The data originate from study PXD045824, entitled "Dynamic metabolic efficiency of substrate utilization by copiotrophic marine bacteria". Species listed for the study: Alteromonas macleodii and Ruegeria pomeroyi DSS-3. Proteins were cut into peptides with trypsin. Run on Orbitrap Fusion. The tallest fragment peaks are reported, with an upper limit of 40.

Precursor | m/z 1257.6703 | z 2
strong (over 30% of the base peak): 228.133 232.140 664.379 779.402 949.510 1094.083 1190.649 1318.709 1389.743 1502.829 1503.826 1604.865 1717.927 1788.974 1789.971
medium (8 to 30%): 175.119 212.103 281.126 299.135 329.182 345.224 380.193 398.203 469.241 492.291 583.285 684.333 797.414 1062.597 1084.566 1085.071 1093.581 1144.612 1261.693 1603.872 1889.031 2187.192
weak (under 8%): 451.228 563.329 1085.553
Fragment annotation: 1389.743 = y15; 1318.709 = y14; 1190.649 = y12; 664.379 = y6; 1789.971 = y19 iso1; 1094.083 = y24^2 iso1; 1788.974 = y19; 949.510 = y9; 1717.927 = y18; 232.140 = y2; 1503.826 = y16 iso1; 779.402 = y7; 1502.829 = y16; 1604.865 = y17 iso1; 228.133 = b2; 1603.872 = y17; 1093.581 = y24^2; 1062.597 = y10; 469.241 = internal PGGSVA; 1261.693 = y13; 345.224 = y3; 398.203 = internal PGGSV; 329.182 = b3; 1085.071 = y24-NH3^2; 797.414 = b9; 492.291 = y4; 212.103 = internal PGG; 299.135 = internal PGGS; 175.119 = y1; 1084.566 = y24-H2O^2; 563.329 = y5
Rank 1: VQTPGGSVANTIAGAGALGLDTAFIGR - 0.99
Formula: C109H180N32O36
Calculated monoisotopic mass: 2513.3238 Da
Share of listed intensity explained: 89%
Cleavages seen: 19 of 26
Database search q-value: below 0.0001
Protein: Kinase, pfkB family (SPO3582, Q5LMI1)
Residues: 54-80
Residues whose order the peaks leave open: V1-Q2, P4-V8, G16-A17, G19-L20